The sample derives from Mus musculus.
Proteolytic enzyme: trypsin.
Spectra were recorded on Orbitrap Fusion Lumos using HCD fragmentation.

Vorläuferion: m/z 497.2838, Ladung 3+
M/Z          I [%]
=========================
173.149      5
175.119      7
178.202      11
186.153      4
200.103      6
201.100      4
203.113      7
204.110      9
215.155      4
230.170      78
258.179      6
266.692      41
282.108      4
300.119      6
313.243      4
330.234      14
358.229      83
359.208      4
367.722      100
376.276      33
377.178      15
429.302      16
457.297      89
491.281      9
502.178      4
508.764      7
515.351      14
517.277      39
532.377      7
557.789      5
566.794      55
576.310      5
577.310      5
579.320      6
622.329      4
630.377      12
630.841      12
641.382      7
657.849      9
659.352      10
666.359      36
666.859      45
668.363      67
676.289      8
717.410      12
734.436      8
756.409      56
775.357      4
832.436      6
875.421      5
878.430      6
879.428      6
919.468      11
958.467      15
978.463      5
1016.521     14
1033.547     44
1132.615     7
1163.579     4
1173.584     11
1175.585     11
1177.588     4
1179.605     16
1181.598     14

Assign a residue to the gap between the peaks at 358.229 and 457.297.
The observed gap, 99.068, agrees with the residue mass of valine (V), 99.068.

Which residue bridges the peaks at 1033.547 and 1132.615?
Spacing 99.068 -> valine (V), residue mass 99.068.

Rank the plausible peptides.
[TMT6plex]-QVPSDSDRK[TMT6plex] [secure]

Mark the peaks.
376.276 [y1]; 532.377 [y2]; 266.692 [y2(2+)]; 734.436 [y4]; 367.722 [y4(2+)]; 1033.547 [y7]; 517.277 [y7(2+)]; 1132.615 [y8]; 358.229 [b1]; 457.297 [b2]; 641.382 [b4]; 756.409 [b5]; 958.467 [b7]; 557.789 [b8(2+)]; 515.351 [y2-NH3]; 258.179 [y2-NH3(2+)]; 630.377 [y3-NH3]; 717.410 [y4-NH3]; 359.208 [y4-NH3(2+)]; 832.436 [y5-NH3]; 919.468 [y6-NH3]; 1016.521 [y7-NH3]; 508.764 [y7-NH3(2+)]; 330.234 [a1]; 429.302 [a2]; 491.281 [p-H2O(3+)]; 282.108 [internal PSD-H2O]; 300.119 [internal PSD]; 502.178 [internal PSDSD]; 230.170 [intact tag]

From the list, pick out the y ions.
y1, y2, y4, y7 and y8.

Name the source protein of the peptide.
LYR motif-containing protein 2 (Lyrm2, Q8R033), residues 35 to 43.